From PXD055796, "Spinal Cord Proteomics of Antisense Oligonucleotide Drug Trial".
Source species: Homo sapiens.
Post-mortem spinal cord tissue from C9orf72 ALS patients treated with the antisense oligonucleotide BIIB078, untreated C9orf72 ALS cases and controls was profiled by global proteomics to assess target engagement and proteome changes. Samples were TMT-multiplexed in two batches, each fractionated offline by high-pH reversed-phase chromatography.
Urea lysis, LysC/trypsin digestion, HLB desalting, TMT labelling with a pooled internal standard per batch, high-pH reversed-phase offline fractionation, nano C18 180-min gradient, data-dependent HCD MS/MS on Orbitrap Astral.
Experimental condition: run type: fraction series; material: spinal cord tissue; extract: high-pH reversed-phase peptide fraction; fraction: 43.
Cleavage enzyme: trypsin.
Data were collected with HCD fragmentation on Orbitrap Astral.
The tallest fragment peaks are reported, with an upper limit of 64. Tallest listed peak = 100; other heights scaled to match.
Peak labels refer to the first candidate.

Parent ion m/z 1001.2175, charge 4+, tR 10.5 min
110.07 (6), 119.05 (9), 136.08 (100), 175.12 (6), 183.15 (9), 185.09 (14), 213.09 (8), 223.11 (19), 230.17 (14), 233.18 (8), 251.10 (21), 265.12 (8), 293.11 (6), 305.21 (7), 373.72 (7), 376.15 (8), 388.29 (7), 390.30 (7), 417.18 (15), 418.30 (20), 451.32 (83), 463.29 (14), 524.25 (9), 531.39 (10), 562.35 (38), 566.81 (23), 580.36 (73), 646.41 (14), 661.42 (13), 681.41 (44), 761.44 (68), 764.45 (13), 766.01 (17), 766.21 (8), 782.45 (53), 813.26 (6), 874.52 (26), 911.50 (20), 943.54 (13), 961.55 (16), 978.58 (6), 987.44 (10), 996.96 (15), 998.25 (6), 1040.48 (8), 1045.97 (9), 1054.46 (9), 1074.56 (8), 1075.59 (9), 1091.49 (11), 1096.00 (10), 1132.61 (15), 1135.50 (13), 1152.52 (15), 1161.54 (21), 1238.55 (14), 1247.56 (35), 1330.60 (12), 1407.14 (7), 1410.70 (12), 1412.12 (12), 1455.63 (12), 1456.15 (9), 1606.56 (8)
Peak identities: 451.32 [y_1 +K(tmtpro)] | 580.36 [y_2 +E] | 681.41 [y_3 +T] | 782.45 [y_4 +T] | 911.50 [y_5 +E] | 1074.56 [y_6 +Y] | 418.30 [b_1 +(tmtpro)-L] | 531.39 [b_2 +L] | 646.41 [b_3 +D] | 761.44 [b_4 +D] | 874.52 [b_5 +I] | 961.55 [b_6 +S] | 1075.59 [b_7 +N] | 1132.61 [b_8 +G] | 1410.70 [b_10 +YD] | 1054.46 [b_17++] | 1161.54 [b_19++ +TL] | 1247.56 [b_21++ +GD] | 562.35 [y_2-H2O] | 764.45 [y_4-H2O] | 943.54 [b_6-H2O] | 1045.97 [b_17-NH3++] | 1096.00 [b_18-H2O++] | 1152.52 [b_19-H2O++] | 1238.55 [b_21-H2O++] | 1330.60 [b_23-H2O++] | 1412.12 [b_24-H2O++] | 1455.63 [b_25-H2O++] | 1456.15 [b_25-NH3++] | 390.30 [a_1] | 996.96 [parent-NH3++++] | 185.09 [int PS] | 213.09 [int DP] | 223.11 [int SY-CO] | 251.10 [int SY] | 265.12 [int YE-CO] | 293.11 [int YE] | 110.07 [H immonium] | 136.08 [Y immonium] | 305.21 [cleaved tag]
Best match: (tmtpro)-LLDDISNGYDDSEDGGHTLGDPSYSYETTEK(tmtpro)
Reliability: confident, 99%
Calculated mass: 4000.8471 Da; Error: -1.6 ppm; Matched intensity: 79%; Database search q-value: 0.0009; From protein: Microtubule-associated protein 1B (MAP1B, P46821); Protein positions: 1983-2013; Residues whose order the peaks leave open: Y9-D10, D11-H17, T18-L19, G20-D21, P22-S25